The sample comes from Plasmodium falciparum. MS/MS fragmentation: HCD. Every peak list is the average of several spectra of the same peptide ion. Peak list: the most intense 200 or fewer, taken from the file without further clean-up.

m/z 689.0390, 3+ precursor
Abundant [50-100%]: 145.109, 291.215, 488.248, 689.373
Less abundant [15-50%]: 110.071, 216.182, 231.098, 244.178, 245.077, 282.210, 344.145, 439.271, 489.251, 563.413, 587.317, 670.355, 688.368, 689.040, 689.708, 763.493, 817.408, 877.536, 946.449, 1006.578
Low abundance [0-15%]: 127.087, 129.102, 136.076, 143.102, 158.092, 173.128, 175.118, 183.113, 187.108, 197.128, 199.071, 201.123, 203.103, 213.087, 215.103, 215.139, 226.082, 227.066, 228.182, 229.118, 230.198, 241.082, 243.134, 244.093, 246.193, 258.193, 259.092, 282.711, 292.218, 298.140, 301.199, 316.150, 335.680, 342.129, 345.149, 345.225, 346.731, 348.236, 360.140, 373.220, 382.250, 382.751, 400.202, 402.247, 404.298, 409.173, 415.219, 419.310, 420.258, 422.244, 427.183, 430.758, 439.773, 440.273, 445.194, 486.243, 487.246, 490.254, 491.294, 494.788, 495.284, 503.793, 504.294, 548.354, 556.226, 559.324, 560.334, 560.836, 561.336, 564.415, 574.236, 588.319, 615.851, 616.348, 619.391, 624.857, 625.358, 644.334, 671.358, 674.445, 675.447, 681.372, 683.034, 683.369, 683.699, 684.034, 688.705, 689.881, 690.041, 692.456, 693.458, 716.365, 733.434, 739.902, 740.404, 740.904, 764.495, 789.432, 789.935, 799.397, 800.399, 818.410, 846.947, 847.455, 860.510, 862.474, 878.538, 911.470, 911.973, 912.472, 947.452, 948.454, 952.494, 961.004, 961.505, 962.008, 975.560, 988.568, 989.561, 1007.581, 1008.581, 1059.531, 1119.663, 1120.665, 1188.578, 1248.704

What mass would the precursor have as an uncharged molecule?
Mass (neutral) 2064.095 Da, computed as (m/z − 1.00728) × 3.

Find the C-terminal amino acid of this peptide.
Lysine, i.e. K.

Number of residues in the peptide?
The peptide has 14 residues.

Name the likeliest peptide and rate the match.
[iTRAQ4plex]-VEDVTEELENAEK[iTRAQ4plex]K[iTRAQ4plex] [99%]

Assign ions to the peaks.
145.109 is tag ion, 173.128 is internal VT-CO, 183.113 is internal VT-H2O, 187.108 is internal DV-CO, 201.123 is internal VT, 203.103 is internal TE-CO, 213.087 is internal TE-H2O, 215.103 is internal DV, 215.139 is internal EL-CO, 216.182 is a1, 226.082 is internal EN-H2O, 227.066 is internal ED-H2O, 231.098 is internal TE, 241.082 is internal EE-H2O, 243.134 is internal EL, 244.093 is internal EN, 244.178 is b1, 245.077 is internal ED, 259.092 is internal EE, 282.210 is y2++, 282.711 is y2++ M+1, 291.215 is y1, 292.218 is y1 M+1, 298.140 is internal DVT-H2O, 316.150 is internal DVT, 342.129 is internal TEE-H2O, 344.145 is internal EDV, 345.149 is internal EDV M+1, 345.225 is a2, 346.731 is y3++, 360.140 is internal TEE, 373.220 is b2, 382.250 is y4++, 382.751 is y4++ M+1, 402.247 is internal EK[iTRAQ4plex], 430.758 is y5-NH3++, 439.271 is y5++, 439.773 is y5++ M+1, 440.273 is y5++ M+2, 445.194 is internal EDVT, 488.248 is b3, 489.251 is b3 M+1, 490.254 is b3 M+2, 494.788 is y6-H2O++, 495.284 is y6-H2O++ M+1, 503.793 is y6++, 504.294 is y6++ M+1, 559.324 is a4, 560.334 is y7++, 560.836 is y7++ M+1, 561.336 is y7++ M+2, 563.413 is y2, 564.415 is y2 M+1, 587.317 is b4, 588.319 is b4 M+1, 615.851 is y8-H2O++, 616.348 is y8-H2O++ M+1, 624.857 is y8++, 625.358 is y8++ M+1, 670.355 is b5-H2O, 671.358 is b5-H2O M+1, 674.445 is y3-H2O, 675.447 is y3-H2O M+1, 683.034 is parent-H2O+++, 683.369 is parent-H2O+++ M+1, 683.699 is parent-H2O+++ M+2, 684.034 is parent-H2O+++ M+3, 689.040 is parent+++, 689.373 is parent+++ M+1, 689.708 is parent+++ M+2, 690.041 is parent+++ M+3, 692.456 is y3, 693.458 is y3 M+1, 739.902 is y10++, 740.404 is y10++ M+1, 740.904 is y10++ M+2, 763.493 is y4, 764.495 is y4 M+1, 789.432 is y11++, 789.935 is y11++ M+1, 799.397 is b6-H2O, 800.399 is b6-H2O M+1, 817.408 is b6, 818.410 is b6 M+1, 846.947 is y12++, 847.455 is y12++ M+1, 860.510 is y5-NH3, 877.536 is y5, 878.538 is y5 M+1, 911.470 is y13++, 911.973 is y13++ M+1, 912.472 is y13++ M+2, 946.449 is b7, 947.452 is b7 M+1, 948.454 is b7 M+2, 988.568 is y6-H2O, 989.561 is y6-H2O M+1, 1006.578 is y6, 1007.581 is y6 M+1, 1008.581 is y6 M+2, 1059.531 is b8, 1119.663 is y7, 1120.665 is y7 M+1, 1188.578 is b9, 1248.704 is y8

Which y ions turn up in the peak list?
y1, y2, y3, y4, y5, y6, y7, y8, y10, y11, y12 and y13.

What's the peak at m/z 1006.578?
Peak at m/z 1006.578, assigned y6: the last 6 residues (ENAEKK), charge 1+.

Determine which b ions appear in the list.
b1, b2, b3, b4, b6, b7, b8 and b9.